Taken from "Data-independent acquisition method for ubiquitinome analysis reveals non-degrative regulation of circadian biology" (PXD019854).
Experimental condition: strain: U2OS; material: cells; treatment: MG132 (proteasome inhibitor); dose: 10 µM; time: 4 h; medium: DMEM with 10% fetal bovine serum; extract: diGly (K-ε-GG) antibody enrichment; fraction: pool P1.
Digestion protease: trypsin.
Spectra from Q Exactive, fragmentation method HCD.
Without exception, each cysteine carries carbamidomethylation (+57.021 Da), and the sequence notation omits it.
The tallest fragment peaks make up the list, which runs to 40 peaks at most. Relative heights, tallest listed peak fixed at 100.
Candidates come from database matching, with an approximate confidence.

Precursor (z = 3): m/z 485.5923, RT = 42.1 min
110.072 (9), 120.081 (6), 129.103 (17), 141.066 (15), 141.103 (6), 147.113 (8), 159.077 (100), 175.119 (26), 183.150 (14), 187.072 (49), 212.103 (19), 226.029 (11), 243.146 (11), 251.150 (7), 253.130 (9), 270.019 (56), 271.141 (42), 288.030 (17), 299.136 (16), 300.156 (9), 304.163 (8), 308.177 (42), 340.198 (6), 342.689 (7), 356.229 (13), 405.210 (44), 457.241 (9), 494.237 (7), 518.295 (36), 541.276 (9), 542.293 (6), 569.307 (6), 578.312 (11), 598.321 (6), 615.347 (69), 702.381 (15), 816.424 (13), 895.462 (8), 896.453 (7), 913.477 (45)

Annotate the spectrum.
y1 (175.12), y2 (304.16), y3 (405.21), y4 (518.30), y5 (615.35), y5(2+) (308.18), y6 (702.38), y7 (816.42), y8 (913.48), y8(2+) (457.24), y9(2+) (578.31), b2 (187.07), b3 (300.16), b4 (542.29), y5-NH3 (598.32), y6-H2O(2+) (342.69), y8-H2O (895.46), y8-NH3 (896.45), y9-H2O(2+) (569.31), a2 (159.08), int. PN (212.10), int. PNS (299.14), int. K[GG]P (340.20), int. LK[GG] (356.23), int. K[GG]PNS (541.28)

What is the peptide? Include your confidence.
DALK[GG]PNSPLTER
ID confidence: 0.99